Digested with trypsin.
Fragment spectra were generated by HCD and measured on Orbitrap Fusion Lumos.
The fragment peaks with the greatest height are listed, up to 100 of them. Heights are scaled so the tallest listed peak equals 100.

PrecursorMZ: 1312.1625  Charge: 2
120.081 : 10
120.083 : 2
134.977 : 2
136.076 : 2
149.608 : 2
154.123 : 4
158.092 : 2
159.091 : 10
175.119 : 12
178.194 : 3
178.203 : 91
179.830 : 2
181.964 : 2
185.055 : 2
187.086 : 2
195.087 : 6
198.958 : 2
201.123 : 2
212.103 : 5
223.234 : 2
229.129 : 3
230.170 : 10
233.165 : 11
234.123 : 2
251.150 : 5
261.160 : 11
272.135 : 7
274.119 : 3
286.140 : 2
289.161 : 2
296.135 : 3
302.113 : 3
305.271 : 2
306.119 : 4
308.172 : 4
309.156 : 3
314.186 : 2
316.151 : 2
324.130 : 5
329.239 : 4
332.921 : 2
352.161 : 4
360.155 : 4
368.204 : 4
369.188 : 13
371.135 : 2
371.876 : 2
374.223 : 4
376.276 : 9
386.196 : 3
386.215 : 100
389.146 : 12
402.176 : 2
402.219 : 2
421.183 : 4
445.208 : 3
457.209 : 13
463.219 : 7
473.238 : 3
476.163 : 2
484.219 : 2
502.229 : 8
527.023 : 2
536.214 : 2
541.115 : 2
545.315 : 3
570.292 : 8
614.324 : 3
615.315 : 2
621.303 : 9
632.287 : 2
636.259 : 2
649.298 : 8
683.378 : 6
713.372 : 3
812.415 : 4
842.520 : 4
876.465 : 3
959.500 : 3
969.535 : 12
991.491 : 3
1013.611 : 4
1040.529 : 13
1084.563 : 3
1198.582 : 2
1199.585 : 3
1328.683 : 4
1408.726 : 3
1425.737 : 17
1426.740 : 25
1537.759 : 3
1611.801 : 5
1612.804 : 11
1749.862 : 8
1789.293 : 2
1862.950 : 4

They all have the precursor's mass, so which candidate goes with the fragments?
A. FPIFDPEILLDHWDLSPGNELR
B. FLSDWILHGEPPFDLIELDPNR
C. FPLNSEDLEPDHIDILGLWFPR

Choice B, FLSDWILHGEPPFDLIELDPNR.

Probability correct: 99%
Ions assigned:
175.119  y1
289.161  y2
386.215  y3
614.324  y5
969.535  y8
1084.563  y9
1328.683  y11
1425.737  y12
713.372  y12(2+)
1611.801  y14
261.160  b2
463.219  b4
649.298  b5
1198.582  b10
158.092  y1-NH3
272.135  y2-NH3
368.204  y3-H2O
369.188  y3-NH3
484.219  y4-NH3
1537.759  y13-NH3
445.208  b4-H2O
1749.862  b15-H2O
1862.950  b16-H2O
233.165  a2
621.303  a5
195.087  int HG
201.123  int LS
212.103  int PN
251.150  int LH
274.119  int DW-CO
302.113  int DW
306.119  int HGE-H2O
308.172  int LHG
316.151  int LSD
324.130  int HGE
360.155  int PFD
371.135  int SDW-H2O
389.146  int SDW
421.183  int HGEP
457.209  int PPFD
473.238  int PFDL
502.229  int LSDW
570.292  int PPFDL
683.378  int PPFDLI
120.081  imm F
159.091  imm W
1199.585  b10 13C
1426.740  y12 13C